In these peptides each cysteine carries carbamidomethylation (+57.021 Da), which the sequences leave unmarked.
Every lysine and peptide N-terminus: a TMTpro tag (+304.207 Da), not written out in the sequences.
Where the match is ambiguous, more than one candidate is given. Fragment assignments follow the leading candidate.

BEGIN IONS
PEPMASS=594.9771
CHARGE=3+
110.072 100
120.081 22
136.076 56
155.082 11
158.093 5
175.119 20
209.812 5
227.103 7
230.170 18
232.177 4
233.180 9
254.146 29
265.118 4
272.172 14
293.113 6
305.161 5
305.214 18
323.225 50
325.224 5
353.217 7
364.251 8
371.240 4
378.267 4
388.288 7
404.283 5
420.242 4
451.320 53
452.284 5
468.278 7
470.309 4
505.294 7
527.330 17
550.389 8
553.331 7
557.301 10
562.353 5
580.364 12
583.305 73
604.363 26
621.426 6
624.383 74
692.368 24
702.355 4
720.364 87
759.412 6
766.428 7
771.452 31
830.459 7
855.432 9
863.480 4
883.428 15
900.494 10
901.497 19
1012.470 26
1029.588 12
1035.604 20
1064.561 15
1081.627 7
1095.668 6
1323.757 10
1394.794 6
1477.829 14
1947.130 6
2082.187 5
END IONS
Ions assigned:
m/z 175.119: y1
m/z 272.172: y2
m/z 371.240: y3
m/z 470.309: y4
m/z 527.330: y5
m/z 624.383: y6
m/z 771.452: y7
m/z 900.494: y8
m/z 468.278: b1
m/z 583.305: b2
m/z 720.364: b3
m/z 883.428: b4
m/z 1012.470: b5
m/z 158.093: y1-NH3
m/z 702.355: b3-H2O
m/z 692.368: a3
m/z 855.432: a4
m/z 155.082: internal-PG
m/z 265.118: internal-YE-CO
m/z 293.113: internal-YE
m/z 353.217: internal-PGVV
m/z 110.072: immonium H
m/z 120.081: immonium F
m/z 136.076: immonium Y
m/z 305.214: intact tag
Interpretation: YDHYEFPGVVPR (confidence 0.99)
Molecular formula: C78[13C]7H120N18[15N]2O22 | Monoisotopic mass: 1781.9062 Da | Matched intensity: 60% | Bonds covered: 11 of 11 | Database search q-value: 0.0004 | Observed mass: 1781.909 Da

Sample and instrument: The specimen is from Python bivittatus. The study asks how post-prandial cardiac hypertrophy in Burmese pythons regresses during fasting after a meal. Python ventricular tissue from several feeding timepoints (2 pythons per timepoint, 2 preparations per ventricle) was profiled by TMT-based proteomics alongside transcriptomics, and FoxO1 function was tested in cultured cardiomyocytes treated with post-fed python plasma. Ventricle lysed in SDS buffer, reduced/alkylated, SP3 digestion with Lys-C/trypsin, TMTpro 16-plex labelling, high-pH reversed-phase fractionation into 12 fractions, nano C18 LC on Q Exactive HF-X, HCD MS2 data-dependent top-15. Digestion: trypsin. The instrument was Q Exactive HF-X. These are deconvoluted peaks, so an ion of higher charge, the precursor included, can appear at its 1+ m/z.